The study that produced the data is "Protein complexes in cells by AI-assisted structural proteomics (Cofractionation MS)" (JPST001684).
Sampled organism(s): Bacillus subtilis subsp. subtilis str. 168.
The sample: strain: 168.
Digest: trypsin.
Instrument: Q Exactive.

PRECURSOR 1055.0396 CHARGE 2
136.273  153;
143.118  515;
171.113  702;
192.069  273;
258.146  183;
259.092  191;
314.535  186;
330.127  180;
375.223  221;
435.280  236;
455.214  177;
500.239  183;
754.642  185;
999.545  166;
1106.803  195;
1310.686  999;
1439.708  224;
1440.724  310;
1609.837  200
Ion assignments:
375.223,y3 +VEK
999.545,y8
1310.686,y11 +PVD
1609.837,y14 +GIE
171.113,b2 +AV
500.239,b5 +EEA
258.146,y2-H2O
143.118,a2
259.092,internal-EE
330.127,internal-EEA
Possible identities:
* AVEEAGIEPVDRPE[Methyl]IDVEK 20%
* AVEEAGIEPVDR[Methyl]PEIDVEK 10%
* AVEEAGIEPVDRPEID[Methyl]VEK 10%